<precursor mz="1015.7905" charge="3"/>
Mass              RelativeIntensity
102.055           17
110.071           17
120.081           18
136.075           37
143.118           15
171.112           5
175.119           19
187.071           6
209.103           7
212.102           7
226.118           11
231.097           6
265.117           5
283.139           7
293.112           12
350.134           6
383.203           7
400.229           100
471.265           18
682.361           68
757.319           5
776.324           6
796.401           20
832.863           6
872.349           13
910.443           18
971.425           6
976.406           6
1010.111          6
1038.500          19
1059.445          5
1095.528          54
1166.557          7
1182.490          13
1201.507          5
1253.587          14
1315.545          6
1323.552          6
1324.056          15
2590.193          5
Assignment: GFGGETHADVTEYEGLESAGGANNPNAPQR
Confidence: 90%
Formula: C127H189N39O49
Theoretical neutral mass: 3044.3496 Da
Measured neutral mass: 3044.350 Da
Stretches of unproven order: G1-A8, T11-E12, Y13-E17, G21-A22, P25-N26, P28-Q29
Peaks accounted for: y1 +R = 175.119; y3 +PQ = 400.229; y4 +A = 471.265; y6 +PN = 682.361; y7 +N = 796.401; y8 +N = 910.443; y10 +GA = 1038.500; y11 +G = 1095.528; y12 +A = 1166.557; y13 +S = 1253.587; b8 = 757.319; b9 +D = 872.349; b10 +V = 971.425; b12 +TE = 1201.507; b24++ = 1182.490; b27++ +PNA = 1323.552; y3-NH3 = 383.203; b22-H2O++ = 1059.445; precursor-NH3+++ = 1010.111; internal GL-CO = 143.118; internal GL = 171.112; internal GE = 187.071; internal HA = 209.103; internal NP = 212.102; internal PQ = 226.118; internal ET = 231.097; internal EY-CO = 265.117; internal PNA = 283.139; internal EY = 293.112; internal YEG = 350.134; E immonium = 102.055; H immonium = 110.071; F immonium = 120.081; Y immonium = 136.075; b27++ M+1 = 1324.056

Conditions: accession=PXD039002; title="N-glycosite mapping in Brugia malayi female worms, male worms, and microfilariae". Sample from Brugia malayi. Conditions of this sample: material: whole worms; time: adult female; treatment: PNGase F deglycosylation in 18O water; extract: total tryptic peptides (no enrichment). The protease here was trypsin. Tandem mass spectra were obtained on Q Exactive by means of HCD fragmentation.